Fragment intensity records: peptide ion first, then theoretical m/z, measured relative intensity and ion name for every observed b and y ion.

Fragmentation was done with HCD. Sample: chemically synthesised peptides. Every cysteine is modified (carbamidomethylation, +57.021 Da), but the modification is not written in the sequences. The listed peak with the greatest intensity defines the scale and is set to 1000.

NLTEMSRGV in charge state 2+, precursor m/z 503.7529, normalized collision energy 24
> mz=175.108, height=10, assignment=y2
> mz=228.134, height=380, assignment=b2
> mz=329.182, height=70, assignment=b3
> mz=331.209, height=20, assignment=y3
> mz=390.189, height=50, assignment=y7 2+
> mz=418.241, height=80, assignment=y4
> mz=446.731, height=30, assignment=y8 2+
> mz=458.225, height=20, assignment=b4
> mz=549.281, height=180, assignment=y5
> mz=678.324, height=310, assignment=y6
> mz=779.372, height=1000, assignment=y7
> mz=832.398, height=20, assignment=b7
> mz=892.456, height=10, assignment=y8

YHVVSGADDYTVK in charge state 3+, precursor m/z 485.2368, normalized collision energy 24
> mz=147.113, height=120, assignment=y1
> mz=246.181, height=80, assignment=y2
> mz=293.653, height=40, assignment=b5 2+
> mz=301.130, height=160, assignment=b2
> mz=313.163, height=50, assignment=y5 2+
> mz=322.164, height=30, assignment=b6 2+
> mz=347.229, height=160, assignment=y3
> mz=357.682, height=60, assignment=b7 2+
> mz=370.677, height=120, assignment=y6 2+
> mz=400.198, height=230, assignment=b3
> mz=406.195, height=90, assignment=y7 2+
> mz=415.196, height=30, assignment=b8 2+
> mz=434.706, height=20, assignment=y8 2+
> mz=472.709, height=10, assignment=b9 2+
> mz=478.222, height=30, assignment=y9 2+
> mz=499.266, height=200, assignment=b4
> mz=510.292, height=310, assignment=y4
> mz=586.298, height=90, assignment=b5
> mz=625.319, height=600, assignment=y5
> mz=643.320, height=530, assignment=b6
> mz=714.357, height=230, assignment=b7
> mz=740.346, height=1000, assignment=y6
> mz=811.383, height=100, assignment=y7
> mz=829.384, height=50, assignment=b8
> mz=868.405, height=90, assignment=y8
> mz=944.411, height=50, assignment=b9
> mz=955.437, height=30, assignment=y9

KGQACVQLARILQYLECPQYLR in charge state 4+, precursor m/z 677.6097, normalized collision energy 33
> mz=175.119, height=328, assignment=y1
> mz=288.203, height=94, assignment=y2
> mz=338.692, height=234, assignment=y5 2+
> mz=418.708, height=125, assignment=y6 2+
> mz=451.266, height=78, assignment=y3
> mz=556.803, height=94, assignment=b10 2+
> mz=579.325, height=94, assignment=y4
> mz=613.345, height=62, assignment=b11 2+
> mz=669.887, height=203, assignment=b12 2+
> mz=676.378, height=1000, assignment=y5
> mz=678.020, height=172, assignment=b17 3+
> mz=733.917, height=719, assignment=b13 2+
> mz=815.448, height=562, assignment=b14 2+
> mz=836.408, height=391, assignment=y6
> mz=871.990, height=234, assignment=b15 2+
> mz=936.512, height=219, assignment=b16 2+
> mz=965.451, height=266, assignment=y7

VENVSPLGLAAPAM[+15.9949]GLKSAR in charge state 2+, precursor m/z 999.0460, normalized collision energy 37
> mz=175.119, height=96, assignment=y1
> mz=229.118, height=518, assignment=b2
> mz=246.156, height=48, assignment=y2
> mz=333.188, height=120, assignment=y3
> mz=343.161, height=1000, assignment=b3
> mz=442.230, height=133, assignment=b4
> mz=461.283, height=96, assignment=y4
> mz=509.279, height=36, assignment=y10 2+
> mz=529.262, height=120, assignment=b5
> mz=574.367, height=24, assignment=y5
> mz=601.340, height=12, assignment=y12 2+
> mz=626.314, height=24, assignment=b6
> mz=629.850, height=48, assignment=y13 2+
> mz=631.389, height=157, assignment=y6
> mz=734.919, height=72, assignment=y15 2+
> mz=739.398, height=24, assignment=b7
> mz=778.424, height=60, assignment=y7
> mz=796.420, height=24, assignment=b8
> mz=909.504, height=24, assignment=b9
> mz=946.514, height=590, assignment=y9
> mz=980.541, height=24, assignment=b10
> mz=1017.551, height=289, assignment=y10
> mz=1088.588, height=325, assignment=y11
> mz=1201.672, height=84, assignment=y12
> mz=1258.694, height=253, assignment=y13
> mz=1371.778, height=48, assignment=y14
> mz=1468.830, height=301, assignment=y15
> mz=1555.862, height=133, assignment=y16

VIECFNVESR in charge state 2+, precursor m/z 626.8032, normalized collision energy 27
> mz=175.119, height=30, assignment=y1
> mz=213.160, height=480, assignment=b2
> mz=262.151, height=150, assignment=y2
> mz=342.202, height=90, assignment=b3
> mz=376.190, height=20, assignment=y6 2+
> mz=391.194, height=210, assignment=y3
> mz=456.206, height=70, assignment=y7 2+
> mz=490.262, height=100, assignment=y4
> mz=502.233, height=30, assignment=b4
> mz=520.727, height=100, assignment=y8 2+
> mz=577.269, height=80, assignment=y9 2+
> mz=604.305, height=230, assignment=y5
> mz=751.373, height=290, assignment=y6
> mz=763.344, height=10, assignment=b6
> mz=862.413, height=10, assignment=b7
> mz=911.404, height=430, assignment=y7
> mz=1040.447, height=1000, assignment=y8
> mz=1153.531, height=50, assignment=y9

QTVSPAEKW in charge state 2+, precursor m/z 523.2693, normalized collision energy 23
> mz=205.097, height=170, assignment=y1
> mz=230.114, height=200, assignment=b2
> mz=315.666, height=200, assignment=y5 2+
> mz=329.182, height=70, assignment=b3
> mz=333.192, height=190, assignment=y2
> mz=359.182, height=250, assignment=y6 2+
> mz=408.716, height=50, assignment=y7 2+
> mz=416.214, height=60, assignment=b4
> mz=421.224, height=30, assignment=b8 2+
> mz=459.240, height=10, assignment=y8 2+
> mz=462.235, height=70, assignment=y3
> mz=513.267, height=40, assignment=b5
> mz=533.272, height=60, assignment=y4
> mz=584.304, height=10, assignment=b6
> mz=630.325, height=1000, assignment=y5
> mz=713.346, height=50, assignment=b7
> mz=717.357, height=500, assignment=y6
> mz=816.425, height=260, assignment=y7
> mz=841.441, height=40, assignment=b8
> mz=917.473, height=40, assignment=y8

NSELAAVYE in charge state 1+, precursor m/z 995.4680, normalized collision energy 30
> mz=202.082, height=700, assignment=b2
> mz=311.124, height=430, assignment=y2
> mz=331.125, height=1000, assignment=b3
> mz=444.209, height=440, assignment=b4
> mz=515.246, height=650, assignment=b5
> mz=586.283, height=900, assignment=b6
> mz=685.352, height=170, assignment=b7

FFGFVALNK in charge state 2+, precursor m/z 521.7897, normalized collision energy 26
> mz=147.113, height=70, assignment=y1
> mz=261.156, height=70, assignment=y2
> mz=295.144, height=250, assignment=b2
> mz=352.166, height=70, assignment=b3
> mz=374.240, height=30, assignment=y3
> mz=445.277, height=70, assignment=y4
> mz=499.234, height=30, assignment=b4
> mz=544.345, height=100, assignment=y5
> mz=691.414, height=70, assignment=y6
> mz=748.435, height=1000, assignment=y7
> mz=895.504, height=260, assignment=y8
> mz=896.466, height=120, assignment=b8